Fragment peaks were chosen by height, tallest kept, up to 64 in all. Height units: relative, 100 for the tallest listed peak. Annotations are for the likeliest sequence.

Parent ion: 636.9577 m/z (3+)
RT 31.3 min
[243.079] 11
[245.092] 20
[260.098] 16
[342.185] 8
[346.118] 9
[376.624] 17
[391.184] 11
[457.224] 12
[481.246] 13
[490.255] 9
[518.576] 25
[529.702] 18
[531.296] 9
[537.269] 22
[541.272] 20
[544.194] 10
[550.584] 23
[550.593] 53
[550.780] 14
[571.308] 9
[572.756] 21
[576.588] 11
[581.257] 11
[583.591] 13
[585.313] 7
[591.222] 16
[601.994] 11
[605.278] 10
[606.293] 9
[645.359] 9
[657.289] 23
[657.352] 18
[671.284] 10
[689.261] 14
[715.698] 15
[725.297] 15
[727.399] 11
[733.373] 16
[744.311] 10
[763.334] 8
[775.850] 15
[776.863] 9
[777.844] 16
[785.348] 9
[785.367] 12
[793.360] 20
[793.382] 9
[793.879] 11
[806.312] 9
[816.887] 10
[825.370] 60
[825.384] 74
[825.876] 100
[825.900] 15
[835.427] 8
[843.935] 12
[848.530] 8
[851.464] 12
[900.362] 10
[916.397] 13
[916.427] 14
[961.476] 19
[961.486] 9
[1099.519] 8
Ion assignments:
y3 +EDK	391.184
y4 +V	490.255
y5 +D	605.278
y6 +K	733.373
y8 +DI	961.486
y8 2+	481.246
y13 2+	776.863
y14 2+ +P	825.384
y14 3+	550.593
y14-CH4SO 2+	793.382
y14-CH4SO 2+ isotope	793.879
Peptide call: VC[+57.0215]PM[+15.9949]C[+57.0215]NAVDIKDVEDK
Match confidence: 90%
Close rivals: none close
Mods: carbamidomethylation on C2, oxidation on M4 and carbamidomethylation on C5 | Molecular formula: C77H129N21O29S3 | Calculated mass: 1907.8427 Da | Bond coverage: 7 of 15 | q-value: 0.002 | From protein: Chromosome partition protein Smc (NEF87_004941, A0ABY6HYP9) | Residues the ladder does not order: V1-C2, M4-V8, D9-I10, E14-K16

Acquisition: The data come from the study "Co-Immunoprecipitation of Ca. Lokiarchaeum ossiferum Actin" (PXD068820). The origin of the sample is Candidatus Lokiarchaeum ossiferum. The study asks which proteins interact with the archaeal actin homologue (Lokiactin) in the Asgard archaeon Candidatus Lokiarchaeum ossiferum, as part of work on actin-dependent protrusion dynamics and crawling motility. Formaldehyde-crosslinked enrichment cultures were lysed, and Lokiactin complexes were immunoprecipitated with an anti-Lokiactin antibody, with IgG beads as the negative control, in replicate pull-downs. Conditions of this sample: material: formaldehyde-crosslinked cell lysate; treatment: anti-Lokiactin antibody pull-down; extract: immunoprecipitation, on-bead digest. Digestion of the proteins employed trypsin. Spectra were acquired on timsTOF HT.